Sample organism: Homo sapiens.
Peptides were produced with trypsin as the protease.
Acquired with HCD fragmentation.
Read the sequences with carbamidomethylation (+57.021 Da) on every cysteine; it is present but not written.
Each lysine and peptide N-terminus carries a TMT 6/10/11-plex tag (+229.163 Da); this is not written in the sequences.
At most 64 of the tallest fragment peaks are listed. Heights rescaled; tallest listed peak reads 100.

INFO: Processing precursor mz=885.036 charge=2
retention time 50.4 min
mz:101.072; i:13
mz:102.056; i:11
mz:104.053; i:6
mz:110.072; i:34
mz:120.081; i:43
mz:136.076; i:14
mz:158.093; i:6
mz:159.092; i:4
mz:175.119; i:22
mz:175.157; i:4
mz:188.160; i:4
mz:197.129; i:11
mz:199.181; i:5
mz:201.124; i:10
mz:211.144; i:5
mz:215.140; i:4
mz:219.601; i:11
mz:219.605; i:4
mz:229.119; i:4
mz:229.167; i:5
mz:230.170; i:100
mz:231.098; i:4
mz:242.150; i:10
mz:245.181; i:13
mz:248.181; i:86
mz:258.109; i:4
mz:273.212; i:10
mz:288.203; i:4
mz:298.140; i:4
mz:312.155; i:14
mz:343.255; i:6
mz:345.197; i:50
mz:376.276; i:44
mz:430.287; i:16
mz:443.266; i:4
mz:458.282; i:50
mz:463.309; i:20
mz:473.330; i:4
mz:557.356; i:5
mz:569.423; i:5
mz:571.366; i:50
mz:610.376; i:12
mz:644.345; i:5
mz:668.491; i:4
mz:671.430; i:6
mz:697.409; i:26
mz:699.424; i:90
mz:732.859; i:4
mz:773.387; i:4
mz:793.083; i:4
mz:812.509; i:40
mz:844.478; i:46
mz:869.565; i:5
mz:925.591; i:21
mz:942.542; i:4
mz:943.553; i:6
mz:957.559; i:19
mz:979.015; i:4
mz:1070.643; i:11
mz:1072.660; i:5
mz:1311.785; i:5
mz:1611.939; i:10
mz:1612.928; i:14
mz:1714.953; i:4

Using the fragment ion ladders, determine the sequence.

The precursor appears at m/z 885.036 with charge 2+; its neutral mass is 1768.057 Da.

Take water plus a proton (19.018) as the start and read the y series from the C-terminus:
y1 376.276: +357.258 = K(+229.16)
y2 463.309: +87.033 = S
y3 610.376: +147.067 = F
y4 697.409: +87.033 = S
y5 844.478: +147.069 = F
y6 957.559: +113.081 = L/I
y7 1070.643: +113.084 = L/I
y9 1311.785: +241.142 = a gap that may be L/I + Q (this step gives no order)
The whole peptide (MH+) lies 457.28 above the last y ion, matching a gap that may be D + L/I, or E + V, after taking off the terminal +229.16 (this step gives no order)

b series read N-terminus first; origin at a proton (1.007):
b1 345.197: +344.190 = D with the terminal +229.16
b2 458.282: +113.085 = L/I
b3 571.366: +113.084 = L/I
b4 699.424: +128.058 = Q
b5 812.509: +113.085 = L/I
b6 925.591: +113.082 = L/I
b7 1072.660: +147.069 = F

Spectrum assigned to DLLQIIFSFSK (calc. 1768.054 Da). The steps do not tell L from I, so the letters chosen there are not shown by the ladders.

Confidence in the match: 0.99
Fragment assignments: whole tag = 230.170 | b4 = 699.424 | b2 = 458.282 | b1 = 345.197 | b3 = 571.366 | y5 = 844.478 | y1 = 376.276 | imm F = 120.081 | b5 = 812.509 | y4 = 697.409 | b6 = 925.591 | y2 = 463.309 | y6 = 957.559 | a2 = 430.287 | imm Q = 101.072 | y3 = 610.376 | y7 = 1070.643 | int(LQ) = 242.150 | a4 = 671.430 | y9 = 1311.785 | b7 = 1072.660